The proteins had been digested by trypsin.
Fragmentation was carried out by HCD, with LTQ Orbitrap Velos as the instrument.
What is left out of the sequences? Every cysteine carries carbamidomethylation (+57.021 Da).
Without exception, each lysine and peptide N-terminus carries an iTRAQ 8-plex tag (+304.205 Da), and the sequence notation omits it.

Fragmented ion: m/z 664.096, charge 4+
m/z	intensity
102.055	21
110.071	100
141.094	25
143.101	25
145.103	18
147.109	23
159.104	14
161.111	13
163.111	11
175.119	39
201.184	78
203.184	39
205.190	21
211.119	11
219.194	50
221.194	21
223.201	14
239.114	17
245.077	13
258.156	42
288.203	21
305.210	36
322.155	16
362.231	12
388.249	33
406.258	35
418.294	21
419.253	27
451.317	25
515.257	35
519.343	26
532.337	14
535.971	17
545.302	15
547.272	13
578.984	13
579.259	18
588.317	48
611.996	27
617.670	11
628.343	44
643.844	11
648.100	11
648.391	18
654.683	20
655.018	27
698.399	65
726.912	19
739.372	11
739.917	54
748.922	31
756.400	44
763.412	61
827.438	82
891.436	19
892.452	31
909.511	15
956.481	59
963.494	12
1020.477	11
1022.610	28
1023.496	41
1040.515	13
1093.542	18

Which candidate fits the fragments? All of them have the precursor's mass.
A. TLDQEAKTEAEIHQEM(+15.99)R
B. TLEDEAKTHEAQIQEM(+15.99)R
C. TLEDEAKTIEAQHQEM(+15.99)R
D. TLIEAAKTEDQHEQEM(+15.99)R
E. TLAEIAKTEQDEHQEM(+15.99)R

B.

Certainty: very high
Peak annotations: 102.055 is imm E; 110.071 is imm H; 175.119 is y1; 258.156 is y2-CH4SO; 305.210 is tag ion; 322.155 is y2; 406.258 is b1; 515.257 is y4-CH4SO; 519.343 is b2; 545.302 is b9³⁺; 579.259 is y4; 588.317 is b10³⁺; 611.996 is b11³⁺; 628.343 is y5-CH4SO; 648.100 is prec-CH4SO⁴⁺; 648.391 is b3; 654.683 is b12³⁺; 655.018 is b12³⁺ 13C; 698.399 is b7²⁺; 739.917 is b8-H2O²⁺; 748.922 is b8²⁺; 756.400 is y6-CH4SO; 763.412 is b4; 827.438 is y7-CH4SO; 891.436 is y7; 892.452 is b5; 956.481 is y8-CH4SO; 963.494 is b6; 1020.477 is y8; 1093.542 is y9-CH4SO